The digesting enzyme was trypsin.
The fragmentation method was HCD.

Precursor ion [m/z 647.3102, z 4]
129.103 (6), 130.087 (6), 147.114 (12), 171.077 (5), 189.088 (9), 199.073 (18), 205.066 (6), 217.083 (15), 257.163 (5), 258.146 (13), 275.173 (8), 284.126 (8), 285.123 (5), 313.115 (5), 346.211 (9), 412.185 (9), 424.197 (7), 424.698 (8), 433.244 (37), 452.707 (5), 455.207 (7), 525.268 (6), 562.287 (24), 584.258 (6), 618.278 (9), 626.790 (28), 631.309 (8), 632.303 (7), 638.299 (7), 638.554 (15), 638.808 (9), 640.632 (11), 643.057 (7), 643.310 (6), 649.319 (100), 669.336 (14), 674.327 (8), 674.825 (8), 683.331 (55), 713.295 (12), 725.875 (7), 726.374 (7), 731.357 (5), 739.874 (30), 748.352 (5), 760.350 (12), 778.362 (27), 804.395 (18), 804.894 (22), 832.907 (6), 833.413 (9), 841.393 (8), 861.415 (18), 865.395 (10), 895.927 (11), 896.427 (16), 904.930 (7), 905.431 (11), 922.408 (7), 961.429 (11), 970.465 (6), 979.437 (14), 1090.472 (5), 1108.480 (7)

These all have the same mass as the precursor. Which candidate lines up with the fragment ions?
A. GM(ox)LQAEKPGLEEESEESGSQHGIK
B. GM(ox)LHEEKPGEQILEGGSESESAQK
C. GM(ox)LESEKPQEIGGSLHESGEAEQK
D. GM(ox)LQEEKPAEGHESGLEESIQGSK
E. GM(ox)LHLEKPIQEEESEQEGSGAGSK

Final answer: B, GM(ox)LHEEKPGEQILEGGSESESAQK.

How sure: almost certain
Fragment ions:
- y1-H2O, 129.103
- y1-NH3, 130.087
- y1, 147.114
- internal-SE-CO, 189.088
- internal-SE-H2O, 199.073
- b2, 205.066
- internal-SE, 217.083
- y2-H2O, 257.163
- y2-NH3, 258.146
- y2, 275.173
- internal-PGE, 284.126
- y3, 346.211
- internal-PGEQ, 412.185
- y8-H2O 2+, 424.197
- y4, 433.244
- y9-H2O 2+, 452.707
- b4, 455.207
- internal-PGEQI, 525.268
- y5, 562.287
- b5, 584.258
- b11-NH3 2+, 618.278
- b11 2+, 626.790
- y6-H2O, 631.309
- precursor-NH3 4+, 643.057
- precursor-NH3 4+ isotope, 643.310
- y6, 649.319
- b12-H2O 2+, 674.327
- b12-NH3 2+, 674.825
- b12 2+, 683.331
- b6, 713.295
- b13-NH3 2+, 731.357
- b13 2+, 739.874
- y7-H2O, 760.350
- y7, 778.362
- b14 2+, 804.395
- b14 2+ isotope, 804.894
- b15 2+, 832.907
- b15 2+ isotope, 833.413
- b7, 841.393
- b16 2+, 861.415
- y8, 865.395
- b17-H2O 2+, 895.927
- b17-NH3 2+, 896.427
- b17 2+, 904.930
- b17 2+ isotope, 905.431
- y9, 922.408
- y10-H2O, 961.429
- y10, 979.437
- y11-H2O, 1090.472
- y11, 1108.480